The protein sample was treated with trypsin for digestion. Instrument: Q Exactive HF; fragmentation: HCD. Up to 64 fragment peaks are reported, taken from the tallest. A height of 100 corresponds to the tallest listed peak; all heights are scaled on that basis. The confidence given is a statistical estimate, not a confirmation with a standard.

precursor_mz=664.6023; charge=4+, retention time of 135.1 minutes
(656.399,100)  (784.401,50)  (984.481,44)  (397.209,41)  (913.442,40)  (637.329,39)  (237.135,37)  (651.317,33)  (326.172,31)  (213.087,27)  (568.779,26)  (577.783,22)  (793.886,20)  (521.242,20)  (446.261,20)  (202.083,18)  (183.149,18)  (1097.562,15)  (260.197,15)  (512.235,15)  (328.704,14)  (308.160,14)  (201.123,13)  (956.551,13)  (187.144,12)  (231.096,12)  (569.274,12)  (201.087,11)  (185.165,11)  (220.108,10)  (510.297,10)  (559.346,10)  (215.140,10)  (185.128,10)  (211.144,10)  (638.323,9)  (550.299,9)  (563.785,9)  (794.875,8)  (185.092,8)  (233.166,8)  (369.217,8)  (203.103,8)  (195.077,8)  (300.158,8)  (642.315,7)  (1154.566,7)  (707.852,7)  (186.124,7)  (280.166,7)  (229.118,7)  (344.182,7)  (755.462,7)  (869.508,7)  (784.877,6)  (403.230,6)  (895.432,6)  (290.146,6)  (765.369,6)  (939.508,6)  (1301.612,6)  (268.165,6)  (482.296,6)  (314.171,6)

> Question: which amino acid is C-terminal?
It is lysine (K).

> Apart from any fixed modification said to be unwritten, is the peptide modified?
No modifications to list.

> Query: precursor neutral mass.
The neutral mass is 2654.380 Da, from (m/z − 1.00728) × 4.

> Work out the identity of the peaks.
183.15 = internal PI-CO, 185.09 = internal TT-H2O, 201.12 = internal SI, 202.08 = internal SN, 203.10 = internal TT, 211.14 = internal PI, 229.12 = internal ID, 237.14 = b2+, 260.20 = y2+, 268.17 = internal PIG, 300.16 = internal IGE, 328.70 = y6++, 397.21 = internal PIGE, 446.26 = y4+, 512.24 = b9-H2O++, 521.24 = b9++, 559.35 = y5+, 568.78 = b10-H2O++, 569.27 = b10-NH3++, 577.78 = b10++, 642.32 = b11-H2O++, 651.32 = b11++, 656.40 = y6+, 707.85 = b12++, 755.46 = y7+, 765.37 = b13++, 784.88 = b14-H2O++, 793.89 = b14++, 869.51 = y8+, 939.51 = y9-NH3+, 956.55 = y9+, 1154.57 = b10+, 1301.61 = b11+

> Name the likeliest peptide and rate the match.
VHTTYSHQSIFIDGISNVPIGEIK, probability 99%
Looks chimeric with: ETLAEFSFIDR (2+, m/z 664.33): 231.10 = b2+, 290.15 = y2+, 344.18 = b3+, 403.23 = y3+, 550.30 = y4+, 637.33 = y5+, 784.40 = y6+, 913.44 = y7+, 984.48 = y8+, 1097.56 = y9+